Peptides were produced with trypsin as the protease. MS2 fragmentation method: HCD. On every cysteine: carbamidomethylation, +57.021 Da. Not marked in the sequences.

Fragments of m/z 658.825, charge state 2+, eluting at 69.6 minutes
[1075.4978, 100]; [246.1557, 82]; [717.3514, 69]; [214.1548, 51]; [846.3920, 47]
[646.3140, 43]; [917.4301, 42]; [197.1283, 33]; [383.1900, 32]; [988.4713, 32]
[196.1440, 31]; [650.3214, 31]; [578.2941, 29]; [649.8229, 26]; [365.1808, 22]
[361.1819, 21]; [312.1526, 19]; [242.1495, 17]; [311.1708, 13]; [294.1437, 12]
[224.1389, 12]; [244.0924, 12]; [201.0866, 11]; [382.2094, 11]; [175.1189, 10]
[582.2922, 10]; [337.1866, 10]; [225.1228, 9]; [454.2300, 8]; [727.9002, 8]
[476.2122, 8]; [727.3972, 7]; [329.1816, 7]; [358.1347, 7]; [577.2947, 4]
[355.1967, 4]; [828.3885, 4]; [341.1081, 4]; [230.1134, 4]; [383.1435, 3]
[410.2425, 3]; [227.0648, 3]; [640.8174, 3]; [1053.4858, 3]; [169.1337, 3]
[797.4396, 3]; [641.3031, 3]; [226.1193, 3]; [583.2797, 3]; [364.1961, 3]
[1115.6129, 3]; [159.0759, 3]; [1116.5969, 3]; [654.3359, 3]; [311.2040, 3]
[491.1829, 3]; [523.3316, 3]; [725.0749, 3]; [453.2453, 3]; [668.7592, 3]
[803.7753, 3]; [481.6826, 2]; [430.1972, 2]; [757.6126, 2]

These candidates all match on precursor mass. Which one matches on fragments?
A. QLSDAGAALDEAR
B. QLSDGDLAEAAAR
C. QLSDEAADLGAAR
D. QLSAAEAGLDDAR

D
Ion matches (b and y): 6 for A, 6 for B, 7 for C and 12 for D.

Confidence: high
Peak assignments: y1 (175.1189); y2 (246.1557); y3 (361.1819); y4 (476.2122); y6 (646.3140); y7 (717.3514); y8 (846.3920); y9 (917.4301); y10 (988.4713); y11 (1075.4978); b2 (242.1495); b3 (329.1816); y8-18 (828.3885); b2-18 (224.1389); b2-17 (225.1228); b3-18 (311.1708); b3-17 (312.1526); b4-18 (382.2094); b4-17 (383.1900); b5-18 (453.2453); b5-17 (454.2300); b6-18 (582.2922); b11-18 (1053.4858); a2 (214.1548); p-18^2+ (649.8229); internal SA (159.0759); internal AE (201.0866); internal SAA (230.1134); p-18^2+ isotope (650.3214)